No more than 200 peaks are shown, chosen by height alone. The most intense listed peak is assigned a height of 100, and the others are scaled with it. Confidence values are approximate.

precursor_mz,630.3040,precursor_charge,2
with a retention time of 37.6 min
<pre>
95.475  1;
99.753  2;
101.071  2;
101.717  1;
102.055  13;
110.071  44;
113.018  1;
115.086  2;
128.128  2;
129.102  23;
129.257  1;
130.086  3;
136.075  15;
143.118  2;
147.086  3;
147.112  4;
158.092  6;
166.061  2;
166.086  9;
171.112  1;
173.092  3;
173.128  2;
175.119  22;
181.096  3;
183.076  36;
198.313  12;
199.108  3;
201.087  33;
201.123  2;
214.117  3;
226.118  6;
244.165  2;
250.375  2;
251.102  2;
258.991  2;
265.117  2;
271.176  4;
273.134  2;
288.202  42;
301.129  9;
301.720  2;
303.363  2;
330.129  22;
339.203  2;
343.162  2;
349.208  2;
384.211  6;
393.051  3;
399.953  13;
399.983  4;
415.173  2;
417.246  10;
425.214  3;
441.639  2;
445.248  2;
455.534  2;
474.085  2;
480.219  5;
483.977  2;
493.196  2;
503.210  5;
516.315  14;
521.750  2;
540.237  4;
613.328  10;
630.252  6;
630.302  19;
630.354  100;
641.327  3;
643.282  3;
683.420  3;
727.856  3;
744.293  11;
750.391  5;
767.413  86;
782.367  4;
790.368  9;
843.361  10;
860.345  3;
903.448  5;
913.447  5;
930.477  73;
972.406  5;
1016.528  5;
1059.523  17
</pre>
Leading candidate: [Acetyl]-SAEYHNVELR 99%
Modified residues: acetylation on the N-terminus
Formula: C54H82N16O19
Theoretical neutral mass: 1258.5942 Da
Error: -0.6 ppm
Bonds covered: 7 of 9
Species: Schistosoma mansoni
Residues the ladder does not order: S1-A2, H5-N6
Peak identities: {"175.119": "y1", "288.202": "y2", "417.246": "y3", "516.315": "y4", "767.413": "y6", "384.211": "y6++", "930.477": "y7", "1059.523": "y8", "201.087": "b2", "330.129": "b3", "493.196": "b4", "744.293": "b6", "843.361": "b7", "972.406": "b8", "158.092": "y1-NH3", "271.176": "y2-NH3", "613.328": "y5-NH3", "750.391": "y6-NH3", "913.447": "y7-NH3", "521.750": "y8-NH3++", "183.076": "b2-H2O", "102.055": "a1", "173.092": "a2", "630.302": "precursor++", "214.117": "internal NV", "273.134": "internal YH-CO", "301.129": "internal YH", "343.162": "internal NVE", "415.173": "internal YHN", "480.219": "internal HNVE", "110.071": "imm. H", "136.075": "imm. Y"}

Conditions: Source organism: Schistosoma mansoni. Conditions of this sample: material: esophageal fragment of adult worm; time: adult, 45 days after mouse infection. Proteolysis: trypsin. What were the spectra measured on? Q Exactive HF.